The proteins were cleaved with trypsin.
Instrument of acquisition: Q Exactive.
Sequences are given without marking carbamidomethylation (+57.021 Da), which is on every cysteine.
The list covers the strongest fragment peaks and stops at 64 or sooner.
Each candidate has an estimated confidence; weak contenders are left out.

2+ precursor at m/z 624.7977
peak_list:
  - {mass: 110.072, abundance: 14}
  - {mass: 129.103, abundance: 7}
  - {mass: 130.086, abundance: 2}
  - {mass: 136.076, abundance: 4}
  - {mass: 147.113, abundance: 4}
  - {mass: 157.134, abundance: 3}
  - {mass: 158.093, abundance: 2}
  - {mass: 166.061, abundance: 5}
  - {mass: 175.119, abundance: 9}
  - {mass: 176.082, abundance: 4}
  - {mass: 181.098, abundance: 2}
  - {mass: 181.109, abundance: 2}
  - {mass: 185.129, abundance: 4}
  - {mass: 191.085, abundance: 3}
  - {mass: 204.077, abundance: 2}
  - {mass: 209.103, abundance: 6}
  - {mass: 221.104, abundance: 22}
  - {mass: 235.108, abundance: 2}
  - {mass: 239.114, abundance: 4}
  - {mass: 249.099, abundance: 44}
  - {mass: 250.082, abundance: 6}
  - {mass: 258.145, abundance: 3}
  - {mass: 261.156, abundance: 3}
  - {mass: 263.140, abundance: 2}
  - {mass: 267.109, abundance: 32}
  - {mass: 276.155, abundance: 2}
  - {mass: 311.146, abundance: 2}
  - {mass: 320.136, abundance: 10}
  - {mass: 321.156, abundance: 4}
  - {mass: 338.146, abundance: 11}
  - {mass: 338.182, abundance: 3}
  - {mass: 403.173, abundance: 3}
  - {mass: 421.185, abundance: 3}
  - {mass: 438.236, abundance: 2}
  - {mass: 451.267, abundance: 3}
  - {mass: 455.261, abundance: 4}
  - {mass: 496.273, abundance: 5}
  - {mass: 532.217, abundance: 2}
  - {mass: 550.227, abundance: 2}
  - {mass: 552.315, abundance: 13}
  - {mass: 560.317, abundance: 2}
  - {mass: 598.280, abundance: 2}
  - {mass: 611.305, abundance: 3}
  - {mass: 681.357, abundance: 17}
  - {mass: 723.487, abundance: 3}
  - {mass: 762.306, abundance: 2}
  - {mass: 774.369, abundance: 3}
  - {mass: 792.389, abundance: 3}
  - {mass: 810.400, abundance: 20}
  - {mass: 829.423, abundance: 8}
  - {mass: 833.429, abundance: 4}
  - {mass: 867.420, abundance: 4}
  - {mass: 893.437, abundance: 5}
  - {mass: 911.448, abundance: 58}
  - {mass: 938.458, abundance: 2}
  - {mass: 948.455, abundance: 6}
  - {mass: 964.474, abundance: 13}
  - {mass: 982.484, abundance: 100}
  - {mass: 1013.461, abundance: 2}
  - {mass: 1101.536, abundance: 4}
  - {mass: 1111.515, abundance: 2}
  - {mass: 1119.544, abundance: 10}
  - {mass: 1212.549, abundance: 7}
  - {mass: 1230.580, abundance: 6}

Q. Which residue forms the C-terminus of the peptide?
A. Arginine (R)

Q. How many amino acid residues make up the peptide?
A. 10 amino acid residues.

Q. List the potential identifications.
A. EHATEETLYR [99%]

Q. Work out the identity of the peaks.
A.
imm H: 110.072
imm Y: 136.076
y1-NH3: 158.093
y1: 175.119
int HA-CO: 181.109
int HA: 209.103
a2: 239.114
b2-H2O: 249.099
b2: 267.109
b3-H2O: 320.136
y2-NH3: 321.156
b3: 338.146
y2: 338.182
b4-H2O: 421.185
y3: 451.267
b5-H2O: 550.227
y4: 552.315
y5: 681.357
y6-H2O: 792.389
y6: 810.400
y7-H2O: 893.437
y7: 911.448
y8-H2O: 964.474
y8: 982.484
y9-H2O: 1101.536
y9: 1119.544

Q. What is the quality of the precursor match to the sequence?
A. The theoretical m/z is 624.7964, which gives an error of +2.1 ppm.

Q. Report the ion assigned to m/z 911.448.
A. Assignment for m/z 911.448: y7, i.e. the last 7 residues (TEETLYR), charge 1+.

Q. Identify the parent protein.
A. Signal peptidase I (lepB, A0A0B7GS14, Treponema phagedenis), residues 409 to 418.

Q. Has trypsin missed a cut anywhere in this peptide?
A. None were missed.